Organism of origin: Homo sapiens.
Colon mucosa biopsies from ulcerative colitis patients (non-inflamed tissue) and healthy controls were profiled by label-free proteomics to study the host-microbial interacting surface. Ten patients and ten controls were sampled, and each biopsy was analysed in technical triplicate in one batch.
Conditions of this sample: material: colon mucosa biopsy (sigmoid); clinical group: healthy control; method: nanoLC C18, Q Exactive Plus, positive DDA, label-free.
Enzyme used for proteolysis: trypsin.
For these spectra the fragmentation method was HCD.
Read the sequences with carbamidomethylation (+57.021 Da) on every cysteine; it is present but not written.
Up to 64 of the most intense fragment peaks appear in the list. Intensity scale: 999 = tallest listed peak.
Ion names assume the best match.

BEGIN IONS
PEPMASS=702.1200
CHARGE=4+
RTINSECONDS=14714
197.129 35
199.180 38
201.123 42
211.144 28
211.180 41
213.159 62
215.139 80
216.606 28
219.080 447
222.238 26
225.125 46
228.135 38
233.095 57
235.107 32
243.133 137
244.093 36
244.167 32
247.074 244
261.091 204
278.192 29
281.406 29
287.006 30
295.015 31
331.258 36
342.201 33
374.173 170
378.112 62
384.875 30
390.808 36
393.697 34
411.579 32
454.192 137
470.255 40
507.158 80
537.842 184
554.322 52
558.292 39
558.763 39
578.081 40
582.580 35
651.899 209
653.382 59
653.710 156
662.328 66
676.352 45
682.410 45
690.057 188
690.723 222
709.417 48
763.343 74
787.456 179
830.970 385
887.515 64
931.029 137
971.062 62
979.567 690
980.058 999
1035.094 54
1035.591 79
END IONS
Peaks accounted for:
201.123 int. SI
213.159 int. LV
215.139 int. EL-CO
219.080 a2
225.125 int. EL-H2O
233.095 int. ME-CO
243.133 int. EL
247.074 b2
261.091 int. ME
342.201 int. ELV
374.173 int. MEL
378.112 b3
507.158 b4
537.842 y8^2
554.322 y14^3
651.899 y10^2
653.382 y17^3
709.417 y11^2
787.456 y13^2
830.970 y14^2
887.515 y15^2
931.029 y16^2
979.567 y17^2
Peptide: DMMELVQ[+0.9840]PSISGVDLDKFREILLR, probability 65%; or DMMELVQPSISGVDLDKFREILLR as its M+1 isotope, probability 25%
Either deamidation, or the instrument picked a heavier isotope.
Organism: Homo sapiens